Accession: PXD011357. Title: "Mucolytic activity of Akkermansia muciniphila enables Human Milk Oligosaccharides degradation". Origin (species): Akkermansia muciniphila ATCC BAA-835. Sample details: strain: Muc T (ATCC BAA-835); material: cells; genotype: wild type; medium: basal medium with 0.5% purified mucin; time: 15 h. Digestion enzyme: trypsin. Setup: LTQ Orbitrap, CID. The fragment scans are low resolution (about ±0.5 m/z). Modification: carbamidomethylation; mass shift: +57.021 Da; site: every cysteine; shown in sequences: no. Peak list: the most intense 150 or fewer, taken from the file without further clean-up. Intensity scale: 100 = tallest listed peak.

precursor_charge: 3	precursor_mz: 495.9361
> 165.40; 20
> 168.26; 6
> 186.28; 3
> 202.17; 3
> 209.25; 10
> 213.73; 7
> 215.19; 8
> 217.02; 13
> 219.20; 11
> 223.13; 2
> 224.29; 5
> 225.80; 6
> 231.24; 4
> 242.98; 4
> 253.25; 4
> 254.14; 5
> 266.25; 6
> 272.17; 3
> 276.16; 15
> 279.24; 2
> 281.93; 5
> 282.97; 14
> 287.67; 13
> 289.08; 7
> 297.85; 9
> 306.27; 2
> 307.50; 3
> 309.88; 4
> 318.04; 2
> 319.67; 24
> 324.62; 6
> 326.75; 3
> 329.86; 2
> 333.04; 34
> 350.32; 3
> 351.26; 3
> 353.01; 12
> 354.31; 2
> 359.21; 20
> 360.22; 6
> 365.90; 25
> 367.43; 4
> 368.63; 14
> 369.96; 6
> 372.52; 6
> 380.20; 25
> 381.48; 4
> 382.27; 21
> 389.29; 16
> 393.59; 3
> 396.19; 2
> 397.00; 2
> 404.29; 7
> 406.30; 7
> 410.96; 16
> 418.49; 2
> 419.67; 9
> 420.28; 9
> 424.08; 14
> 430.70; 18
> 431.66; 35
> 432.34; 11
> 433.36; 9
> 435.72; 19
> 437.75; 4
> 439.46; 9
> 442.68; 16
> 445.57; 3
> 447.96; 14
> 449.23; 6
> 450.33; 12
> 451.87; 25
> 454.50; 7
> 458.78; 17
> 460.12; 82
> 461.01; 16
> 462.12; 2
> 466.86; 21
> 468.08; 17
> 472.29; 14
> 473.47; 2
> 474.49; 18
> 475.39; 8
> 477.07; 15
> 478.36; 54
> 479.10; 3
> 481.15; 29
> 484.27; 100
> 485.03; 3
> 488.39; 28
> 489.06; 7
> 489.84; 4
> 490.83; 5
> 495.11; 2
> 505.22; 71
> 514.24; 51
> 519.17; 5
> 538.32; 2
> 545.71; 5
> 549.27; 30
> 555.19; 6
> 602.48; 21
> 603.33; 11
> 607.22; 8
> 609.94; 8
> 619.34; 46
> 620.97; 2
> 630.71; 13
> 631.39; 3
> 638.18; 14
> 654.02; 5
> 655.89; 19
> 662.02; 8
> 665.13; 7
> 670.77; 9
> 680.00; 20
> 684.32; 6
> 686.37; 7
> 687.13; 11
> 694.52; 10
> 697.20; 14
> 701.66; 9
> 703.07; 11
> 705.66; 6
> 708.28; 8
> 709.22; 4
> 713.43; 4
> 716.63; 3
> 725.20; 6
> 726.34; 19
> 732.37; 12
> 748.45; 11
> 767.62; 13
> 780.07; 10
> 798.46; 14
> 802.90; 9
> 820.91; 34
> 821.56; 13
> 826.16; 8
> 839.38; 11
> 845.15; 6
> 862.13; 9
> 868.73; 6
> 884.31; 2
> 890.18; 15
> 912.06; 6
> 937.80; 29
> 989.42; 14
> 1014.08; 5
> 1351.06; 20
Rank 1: TEEVPQTVNVITR (prob. 90%)
PTMs: none; Molecular formula: C63H108N18O23; Share of listed intensity explained: 13%; Bonds covered: 6 of 12; Source protein: TonB-dependent receptor (Amuc_0336, B2UMW9); Location: 77-89; Taxon: Akkermansia muciniphila; Order not shown by the fragments: T1-E2, E3-V4, P5-V8, T12-R13
Peak identities:
ion	m/z
y9++	514.24
y11-H2O++	619.34
b10++	549.27
y4	488.39
y5	602.48
y3	389.29
b8++	442.68
y2	276.16
y5 13C	603.33
b2	231.24
b5-H2O	538.32
b8	884.31